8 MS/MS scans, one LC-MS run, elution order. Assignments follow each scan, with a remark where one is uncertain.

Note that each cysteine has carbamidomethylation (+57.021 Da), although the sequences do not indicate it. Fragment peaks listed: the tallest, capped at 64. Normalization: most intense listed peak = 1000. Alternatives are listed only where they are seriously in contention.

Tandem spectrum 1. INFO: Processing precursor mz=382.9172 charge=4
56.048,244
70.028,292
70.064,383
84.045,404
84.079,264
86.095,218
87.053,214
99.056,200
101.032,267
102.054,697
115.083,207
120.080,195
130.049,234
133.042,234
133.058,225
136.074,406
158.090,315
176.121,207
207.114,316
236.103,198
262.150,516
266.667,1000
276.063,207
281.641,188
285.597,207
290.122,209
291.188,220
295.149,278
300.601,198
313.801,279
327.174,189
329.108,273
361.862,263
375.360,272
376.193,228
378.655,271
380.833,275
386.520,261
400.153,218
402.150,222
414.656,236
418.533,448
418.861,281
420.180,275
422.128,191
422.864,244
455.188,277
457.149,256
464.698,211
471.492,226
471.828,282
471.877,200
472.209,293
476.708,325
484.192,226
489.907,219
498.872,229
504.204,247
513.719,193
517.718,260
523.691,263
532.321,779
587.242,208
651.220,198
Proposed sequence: no confident match
Observed mass: 1527.640 Da

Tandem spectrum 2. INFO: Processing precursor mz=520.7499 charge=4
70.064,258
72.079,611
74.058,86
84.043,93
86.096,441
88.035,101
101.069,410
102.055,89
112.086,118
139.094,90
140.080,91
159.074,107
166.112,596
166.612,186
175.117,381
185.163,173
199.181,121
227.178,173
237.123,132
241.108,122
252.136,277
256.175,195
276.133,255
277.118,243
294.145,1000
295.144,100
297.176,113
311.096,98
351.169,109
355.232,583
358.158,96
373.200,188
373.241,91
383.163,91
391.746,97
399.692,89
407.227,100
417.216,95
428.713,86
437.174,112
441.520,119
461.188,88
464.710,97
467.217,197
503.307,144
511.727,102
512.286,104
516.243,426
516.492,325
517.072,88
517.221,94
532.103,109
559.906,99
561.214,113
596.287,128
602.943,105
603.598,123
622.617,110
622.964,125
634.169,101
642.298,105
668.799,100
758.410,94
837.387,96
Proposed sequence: no peptide assigned
Observed mass: 2078.970 Da

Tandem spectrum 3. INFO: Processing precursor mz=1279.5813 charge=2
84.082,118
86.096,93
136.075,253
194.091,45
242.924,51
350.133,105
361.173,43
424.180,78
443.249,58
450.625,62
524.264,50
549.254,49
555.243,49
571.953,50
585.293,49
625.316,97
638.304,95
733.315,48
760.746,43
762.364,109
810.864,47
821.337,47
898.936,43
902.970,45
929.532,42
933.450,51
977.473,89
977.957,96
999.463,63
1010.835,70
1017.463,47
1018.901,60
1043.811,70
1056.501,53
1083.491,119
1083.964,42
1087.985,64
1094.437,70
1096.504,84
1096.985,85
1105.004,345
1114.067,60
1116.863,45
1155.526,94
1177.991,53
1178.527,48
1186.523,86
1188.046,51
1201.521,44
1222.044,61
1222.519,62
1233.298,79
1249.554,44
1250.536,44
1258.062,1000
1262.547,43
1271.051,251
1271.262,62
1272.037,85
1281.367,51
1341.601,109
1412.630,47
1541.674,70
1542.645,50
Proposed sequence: DAYPDK[+43.0058]GNLEAGETYEHTFETK
Assignment confidence: 0.80
Observed mass: 2557.148 Da
What each peak is:
84.082,118 "imm K-NH3"
86.096,93 "imm L/I"
136.075,253 "imm Y"
194.091,45 "n/a"
242.924,51 "n/a"
350.133,105 "b3"
361.173,43 "n/a"
424.180,78 "n/a"
443.249,58 "n/a"
450.625,62 "n/a"
524.264,50 "y4"
549.254,49 "n/a"
555.243,49 "n/a"
571.953,50 "n/a"
585.293,49 "n/a"
625.316,97 "y5"
638.304,95 "n/a"
733.315,48 "b6"
760.746,43 "n/a"
762.364,109 "y6"
810.864,47 "n/a"
821.337,47 "n/a"
898.936,43 "n/a"
902.970,45 "n/a"
929.532,42 "n/a"
933.450,51 "n/a"
977.473,89 "n/a"
977.957,96 "n/a"
999.463,63 "b9-H2O"
1010.835,70 "n/a"
1017.463,47 "b9"
1018.901,60 "n/a"
1043.811,70 "n/a"
1056.501,53 "n/a"
1083.491,119 "n/a"
1083.964,42 "n/a"
1087.985,64 "n/a"
1094.437,70 "n/a"
1096.504,84 "y19-NH3^2"
1096.985,85 "n/a"
1105.004,345 "y19^2"
1114.067,60 "n/a"
1116.863,45 "n/a"
1155.526,94 "y9"
1177.991,53 "n/a"
1178.527,48 "n/a"
1186.523,86 "y20^2"
1188.046,51 "n/a"
1201.521,44 "n/a"
1222.044,61 "y21^2"
1222.519,62 "n/a"
1233.298,79 "n/a"
1249.554,44 "n/a"
1250.536,44 "n/a"
1258.062,1000 "n/a"
1262.547,43 "n/a"
1271.051,251 "p-NH3^2"
1271.262,62 "n/a"
1272.037,85 "n/a"
1281.367,51 "n/a"
1341.601,109 "y11"
1412.630,47 "y12"
1541.674,70 "y13"
1542.645,50 "n/a"

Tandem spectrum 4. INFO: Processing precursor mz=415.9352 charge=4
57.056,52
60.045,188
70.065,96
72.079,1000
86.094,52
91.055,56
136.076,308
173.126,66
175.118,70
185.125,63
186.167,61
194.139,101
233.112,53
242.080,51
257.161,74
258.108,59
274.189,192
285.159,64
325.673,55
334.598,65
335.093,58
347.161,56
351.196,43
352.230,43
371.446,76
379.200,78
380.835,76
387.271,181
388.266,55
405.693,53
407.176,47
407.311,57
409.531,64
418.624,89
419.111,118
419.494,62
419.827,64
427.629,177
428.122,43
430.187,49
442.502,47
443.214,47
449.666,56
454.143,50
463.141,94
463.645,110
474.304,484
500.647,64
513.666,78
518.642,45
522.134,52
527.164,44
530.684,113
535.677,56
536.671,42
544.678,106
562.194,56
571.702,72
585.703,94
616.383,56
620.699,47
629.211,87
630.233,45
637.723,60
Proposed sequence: QEADADADAYVSLVR with a calcium ion in place of two protons (+37.947 Da) (unlocalised)
Assignment confidence: 0.40
Observed mass: 1659.712 Da
What each peak is:
57.056,52 "n/a"
60.045,188 "imm S"
70.065,96 "n/a"
72.079,1000 "imm V"
86.094,52 "imm L/I"
91.055,56 "n/a"
136.076,308 "imm Y"
173.126,66 "n/a"
175.118,70 "y1"
185.125,63 "n/a"
186.167,61 "n/a"
194.139,101 "y3^2"
233.112,53 "n/a"
242.080,51 "n/a"
257.161,74 "y2-NH3"
258.108,59 "b2"
274.189,192 "y2"
285.159,64 "n/a"
325.673,55 "n/a"
334.598,65 "n/a"
335.093,58 "n/a"
347.161,56 "n/a"
351.196,43 "n/a"
352.230,43 "n/a"
371.446,76 "n/a"
379.200,78 "n/a"
380.835,76 "n/a"
387.271,181 "y3"
388.266,55 "n/a"
405.693,53 "n/a"
407.176,47 "n/a"
407.311,57 "n/a"
409.531,64 "n/a"
418.624,89 "n/a"
419.111,118 "n/a"
419.494,62 "n/a"
419.827,64 "n/a"
427.629,177 "n/a"
428.122,43 "n/a"
430.187,49 "n/a"
442.502,47 "n/a"
443.214,47 "n/a"
449.666,56 "n/a"
454.143,50 "n/a"
463.141,94 "n/a"
463.645,110 "n/a"
474.304,484 "y4"
500.647,64 "n/a"
513.666,78 "n/a"
518.642,45 "n/a"
522.134,52 "n/a"
527.164,44 "n/a"
530.684,113 "n/a"
535.677,56 "n/a"
536.671,42 "n/a"
544.678,106 "n/a"
562.194,56 "n/a"
571.702,72 "n/a"
585.703,94 "n/a"
616.383,56 "n/a"
620.699,47 "n/a"
629.211,87 "n/a"
630.233,45 "n/a"
637.723,60 "n/a"

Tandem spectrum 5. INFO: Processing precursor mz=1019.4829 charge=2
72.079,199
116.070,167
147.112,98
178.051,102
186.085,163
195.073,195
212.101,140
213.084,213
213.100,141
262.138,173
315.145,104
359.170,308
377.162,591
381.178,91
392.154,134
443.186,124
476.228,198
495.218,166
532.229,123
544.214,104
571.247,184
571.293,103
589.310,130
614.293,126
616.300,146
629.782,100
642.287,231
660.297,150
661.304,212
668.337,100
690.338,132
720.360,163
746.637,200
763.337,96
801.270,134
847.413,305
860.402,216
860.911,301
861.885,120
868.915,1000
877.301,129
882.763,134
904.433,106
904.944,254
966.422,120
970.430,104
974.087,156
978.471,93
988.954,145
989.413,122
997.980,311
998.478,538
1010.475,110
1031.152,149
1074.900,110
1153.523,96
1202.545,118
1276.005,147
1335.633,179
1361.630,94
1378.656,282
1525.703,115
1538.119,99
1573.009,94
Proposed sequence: ETAPNFPDQK[+43.0058]FMLVDDK
Assignment confidence: 0.90
Formula: C90H136N22O30S
Theoretical neutral mass: 2036.9513 Da
Protein: ABC transporter (HFX_1477, I3R4M5)
Observed mass: 2036.951 Da
What each peak is:
72.079,199 "imm V"
116.070,167 "n/a"
147.112,98 "y1"
178.051,102 "n/a"
186.085,163 "n/a"
195.073,195 "n/a"
212.101,140 "n/a"
213.084,213 "b2-H2O"
213.100,141 "n/a"
262.138,173 "y2"
315.145,104 "n/a"
359.170,308 "internal PNF"
377.162,591 "y3"
381.178,91 "b4-H2O"
392.154,134 "n/a"
443.186,124 "n/a"
476.228,198 "y4"
495.218,166 "b5-H2O"
532.229,123 "n/a"
544.214,104 "n/a"
571.247,184 "internal PNFPD"
571.293,103 "n/a"
589.310,130 "y5"
614.293,126 "n/a"
616.300,146 "n/a"
629.782,100 "n/a"
642.287,231 "b6-H2O"
660.297,150 "b6"
661.304,212 "n/a"
668.337,100 "n/a"
690.338,132 "n/a"
720.360,163 "y6"
746.637,200 "n/a"
763.337,96 "n/a"
801.270,134 "n/a"
847.413,305 "n/a"
860.402,216 "y14-NH3^2"
860.911,301 "y14-NH3^2 iso1"
861.885,120 "n/a"
868.915,1000 "y14^2"
877.301,129 "n/a"
882.763,134 "n/a"
904.433,106 "y15^2"
904.944,254 "n/a"
966.422,120 "n/a"
970.430,104 "n/a"
974.087,156 "n/a"
978.471,93 "n/a"
988.954,145 "n/a"
989.413,122 "n/a"
997.980,311 "n/a"
998.478,538 "n/a"
1010.475,110 "p-H2O^2"
1031.152,149 "n/a"
1074.900,110 "n/a"
1153.523,96 "b10-H2O"
1202.545,118 "n/a"
1276.005,147 "n/a"
1335.633,179 "n/a"
1361.630,94 "y11-NH3"
1378.656,282 "y11"
1525.703,115 "y12"
1538.119,99 "n/a"
1573.009,94 "n/a"

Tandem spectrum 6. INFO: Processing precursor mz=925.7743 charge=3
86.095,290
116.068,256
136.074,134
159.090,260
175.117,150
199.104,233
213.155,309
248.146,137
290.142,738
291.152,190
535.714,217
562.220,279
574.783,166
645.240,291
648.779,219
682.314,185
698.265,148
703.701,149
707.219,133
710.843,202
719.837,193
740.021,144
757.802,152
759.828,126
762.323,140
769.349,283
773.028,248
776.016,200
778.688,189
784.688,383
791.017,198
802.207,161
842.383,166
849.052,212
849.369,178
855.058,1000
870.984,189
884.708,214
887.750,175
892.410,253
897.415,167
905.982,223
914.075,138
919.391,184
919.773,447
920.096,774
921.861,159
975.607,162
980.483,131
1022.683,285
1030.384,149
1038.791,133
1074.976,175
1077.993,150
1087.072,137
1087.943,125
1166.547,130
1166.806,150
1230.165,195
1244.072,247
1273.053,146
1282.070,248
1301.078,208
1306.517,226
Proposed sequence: IVPDDALGEPLEEIRTEVNELDDR with a calcium ion in place of two protons (+37.947 Da) (unlocalised)
Assignment confidence: 0.40
Observed mass: 2774.301 Da
What each peak is:
86.095,290 "imm L/I"
116.068,256 "n/a"
136.074,134 "n/a"
159.090,260 "n/a"
175.117,150 "y1"
199.104,233 "n/a"
213.155,309 "b2"
248.146,137 "n/a"
290.142,738 "y2"
291.152,190 "n/a"
535.714,217 "n/a"
562.220,279 "n/a"
574.783,166 "n/a"
645.240,291 "n/a"
648.779,219 "n/a"
682.314,185 "n/a"
698.265,148 "n/a"
703.701,149 "n/a"
707.219,133 "n/a"
710.843,202 "n/a"
719.837,193 "n/a"
740.021,144 "n/a"
757.802,152 "n/a"
759.828,126 "n/a"
762.323,140 "b7"
769.349,283 "n/a"
773.028,248 "n/a"
776.016,200 "n/a"
778.688,189 "n/a"
784.688,383 "n/a"
791.017,198 "n/a"
802.207,161 "n/a"
842.383,166 "y7-H2O"
849.052,212 "n/a"
849.369,178 "n/a"
855.058,1000 "n/a"
870.984,189 "n/a"
884.708,214 "n/a"
887.750,175 "n/a"
892.410,253 "n/a"
897.415,167 "n/a"
905.982,223 "n/a"
914.075,138 "n/a"
919.391,184 "n/a"
919.773,447 "n/a"
920.096,774 "p-NH3^3"
921.861,159 "n/a"
975.607,162 "n/a"
980.483,131 "n/a"
1022.683,285 "n/a"
1030.384,149 "n/a"
1038.791,133 "n/a"
1074.976,175 "n/a"
1077.993,150 "n/a"
1087.072,137 "n/a"
1087.943,125 "n/a"
1166.547,130 "n/a"
1166.806,150 "n/a"
1230.165,195 "n/a"
1244.072,247 "n/a"
1273.053,146 "y22-H2O^2"
1282.070,248 "y22^2"
1301.078,208 "b23^2"
1306.517,226 "n/a"

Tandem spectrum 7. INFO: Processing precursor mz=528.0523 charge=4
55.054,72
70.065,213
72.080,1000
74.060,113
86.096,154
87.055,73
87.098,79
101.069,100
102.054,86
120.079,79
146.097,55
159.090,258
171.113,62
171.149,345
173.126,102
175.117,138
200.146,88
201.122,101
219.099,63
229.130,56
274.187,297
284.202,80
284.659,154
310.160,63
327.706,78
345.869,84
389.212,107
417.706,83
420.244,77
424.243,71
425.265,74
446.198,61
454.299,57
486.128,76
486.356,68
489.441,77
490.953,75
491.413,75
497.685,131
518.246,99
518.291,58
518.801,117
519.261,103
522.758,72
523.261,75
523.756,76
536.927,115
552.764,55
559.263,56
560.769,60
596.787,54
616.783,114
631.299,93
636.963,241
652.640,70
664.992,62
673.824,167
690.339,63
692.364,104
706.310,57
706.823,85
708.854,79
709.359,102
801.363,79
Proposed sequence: no reliable match
Observed mass: 2108.180 Da

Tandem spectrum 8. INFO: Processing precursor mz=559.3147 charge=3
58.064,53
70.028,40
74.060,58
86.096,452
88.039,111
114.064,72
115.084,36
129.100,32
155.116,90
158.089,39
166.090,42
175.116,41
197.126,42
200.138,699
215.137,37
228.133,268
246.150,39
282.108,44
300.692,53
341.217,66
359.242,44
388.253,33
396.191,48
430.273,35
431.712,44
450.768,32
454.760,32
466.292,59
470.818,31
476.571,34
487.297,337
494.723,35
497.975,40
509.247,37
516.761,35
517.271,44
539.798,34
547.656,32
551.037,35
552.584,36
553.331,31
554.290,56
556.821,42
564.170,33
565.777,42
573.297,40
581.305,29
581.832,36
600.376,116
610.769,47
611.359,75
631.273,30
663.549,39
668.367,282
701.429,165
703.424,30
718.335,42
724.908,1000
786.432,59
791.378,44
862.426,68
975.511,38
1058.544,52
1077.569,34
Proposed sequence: NILDIAEAITLGALAR with a sodium ion in place of a proton (+21.982 Da); the site is not settled
Assignment confidence: 0.90
Protein: succinate dehydrogenase (sdhA, I3R8D5)
Observed mass: 1674.922 Da
What each peak is:
58.064,53 "n/a"
70.028,40 "n/a"
74.060,58 "imm T"
86.096,452 "imm L/I"
88.039,111 "imm D"
114.064,72 "n/a"
115.084,36 "n/a"
129.100,32 "n/a"
155.116,90 "n/a"
158.089,39 "n/a"
166.090,42 "n/a"
175.116,41 "y1"
197.126,42 "internal IT-H2O"
200.138,699 "a2"
215.137,37 "internal IT"
228.133,268 "b2"
246.150,39 "n/a"
282.108,44 "n/a"
300.692,53 "y6^2"
341.217,66 "b3"
359.242,44 "y3"
388.253,33 "n/a"
396.191,48 "n/a"
430.273,35 "y4"
431.712,44 "n/a"
450.768,32 "n/a"
454.760,32 "n/a"
466.292,59 "n/a"
470.818,31 "n/a"
476.571,34 "n/a"
487.297,337 "y5"
494.723,35 "n/a"
497.975,40 "n/a"
509.247,37 "n/a"
516.761,35 "n/a"
517.271,44 "n/a"
539.798,34 "n/a"
547.656,32 "n/a"
551.037,35 "n/a"
552.584,36 "n/a"
553.331,31 "n/a"
554.290,56 "n/a"
556.821,42 "n/a"
564.170,33 "n/a"
565.777,42 "n/a"
573.297,40 "n/a"
581.305,29 "n/a"
581.832,36 "n/a"
600.376,116 "y6"
610.769,47 "n/a"
611.359,75 "n/a"
631.273,30 "n/a"
663.549,39 "n/a"
668.367,282 "y13^2"
701.429,165 "y7"
703.424,30 "n/a"
718.335,42 "n/a"
724.908,1000 "y14^2"
786.432,59 "n/a"
791.378,44 "b7"
862.426,68 "b8"
975.511,38 "b9"
1058.544,52 "b10-H2O"
1077.569,34 "n/a"

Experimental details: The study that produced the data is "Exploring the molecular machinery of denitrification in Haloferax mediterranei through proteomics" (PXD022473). Sample species: Haloferax mediterranei ATCC 33500. The study characterises the membrane proteome of the haloarchaeon Haloferax mediterranei grown anaerobically with nitrate (denitrifying conditions). Membranes were solubilised with Triton X-100 into micelles, which were enriched for denitrification enzymes by two anion-exchange chromatography steps, and the crude extract and eluates were analysed by LC-MS/MS. Sample conditions: strain: R-4 (ATCC 33500); material: membrane fraction (detergent micelles); genotype: wild type; treatment: anaerobic with 50 mM nitrate (denitrifying); time: 6 days anaerobic incubation; medium: 20% salt water with 0.5% yeast extract; extract: Triton X-100 solubilised membrane proteins; method: reversed-phase peptide LC, positive ESI QTOF, Auto MS/MS. The protein sample was treated with trypsin for digestion. Peptides were fragmented with CID.